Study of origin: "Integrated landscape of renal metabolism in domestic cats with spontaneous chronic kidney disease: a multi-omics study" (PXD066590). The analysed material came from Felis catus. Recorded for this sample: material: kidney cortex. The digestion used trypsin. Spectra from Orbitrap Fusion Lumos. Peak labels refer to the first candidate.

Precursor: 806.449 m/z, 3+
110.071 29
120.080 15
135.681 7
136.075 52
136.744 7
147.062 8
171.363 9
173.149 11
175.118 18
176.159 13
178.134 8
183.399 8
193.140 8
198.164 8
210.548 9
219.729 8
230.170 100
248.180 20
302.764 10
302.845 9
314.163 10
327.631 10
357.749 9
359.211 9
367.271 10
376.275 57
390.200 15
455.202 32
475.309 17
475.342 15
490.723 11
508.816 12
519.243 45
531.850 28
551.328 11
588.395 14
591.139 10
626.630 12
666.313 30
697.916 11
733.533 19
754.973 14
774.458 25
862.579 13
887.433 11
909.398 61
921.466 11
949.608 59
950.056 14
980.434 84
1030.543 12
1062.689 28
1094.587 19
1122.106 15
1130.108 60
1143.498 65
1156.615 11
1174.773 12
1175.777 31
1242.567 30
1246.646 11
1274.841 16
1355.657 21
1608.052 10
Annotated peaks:
y(1) +K(tmt): 376.275
y(2) +K(tmt): 733.533
y(2) 2+: 367.271
y(3) +E: 862.579
y(4) +S: 949.608
y(4) 2+: 475.309
y(5) +L: 1062.689
y(5) 2+: 531.850
y(6) +L: 1175.777
y(6) 2+: 588.395
y(7) +V: 1274.841
y(9) 2+ +AY: 754.973
y(12) 2+ +FQD: 950.056
b(1) +(tmt)-C(cam): 390.200
b(2) +E: 519.243
b(3) +F: 666.313
b(5) +QD: 909.398
b(6) +A: 980.434
b(7) +Y: 1143.498
b(8) +V: 1242.567
b(9) +L: 1355.657
imm F: 120.080
imm Y: 136.075
tag ion: 230.170
What it could be: {"(tmt)-C(cam)EFQDAYVLLSEK(tmt)K(tmt)": "confident"}
PTMs: a TMT 6/10/11-plex tag on the N-terminus, carbamidomethylation on C1, a TMT 6/10/11-plex tag on K13 and a TMT 6/10/11-plex tag on K14 | Formula: C101[13C]12H180N21[15N]3O31S | Monoisotopic mass: 2416.3281 Da | Bonds covered: 12 of 13 | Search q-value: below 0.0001 | Protein: 60 kDa heat shock protein, mitochondrial (A0ABI7YC12) | Position in protein: 227-240 | Taxon: Felis catus | Observed mass: 2416.325 Da | Residues whose order the peaks leave open: Q4-D5